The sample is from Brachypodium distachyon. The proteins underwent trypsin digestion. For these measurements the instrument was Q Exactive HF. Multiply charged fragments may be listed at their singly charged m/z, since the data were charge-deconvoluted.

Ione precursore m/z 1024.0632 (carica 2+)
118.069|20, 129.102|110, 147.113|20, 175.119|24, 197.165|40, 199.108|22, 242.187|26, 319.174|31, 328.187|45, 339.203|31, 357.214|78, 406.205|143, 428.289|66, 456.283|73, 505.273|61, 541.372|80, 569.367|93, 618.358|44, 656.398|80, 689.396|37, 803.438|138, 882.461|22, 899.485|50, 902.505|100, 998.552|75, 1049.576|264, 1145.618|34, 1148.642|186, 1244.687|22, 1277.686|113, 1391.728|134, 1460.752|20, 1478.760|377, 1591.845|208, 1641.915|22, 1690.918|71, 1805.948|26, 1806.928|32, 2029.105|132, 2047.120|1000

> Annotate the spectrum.
175.119 [y1]; 319.174 [y3]; 406.205 [y4]; 505.273 [y5]; 618.358 [y6]; 689.396 [y7]; 803.438 [y8]; 902.505 [y9]; 1049.576 [y10]; 1148.642 [y11]; 1277.686 [y12]; 1391.728 [y13]; 1478.760 [y14]; 1591.845 [y15]; 1690.918 [y16]; 1805.948 [y17]; 242.187 [b2]; 357.214 [b3]; 456.283 [b4]; 569.367 [b5]; 656.398 [b6]; 899.485 [b8]; 998.552 [b9]; 1145.618 [b10]; 1244.687 [b11]; 1641.915 [b15]; 1460.752 [y14-H2O]; 339.203 [b3-H2O]; 882.461 [b8-NH3]; 428.289 [a4]; 541.372 [a5]; 2047.120 [precursor]; 328.187 [internal-LDV]

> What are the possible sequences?
KLDVLSNEVFVNALVSSGR [secure, 99%]

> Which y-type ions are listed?
y1, y3, y4, y5, y6, y7, y8, y9, y10, y11, y12, y13, y14, y15, y16 and y17.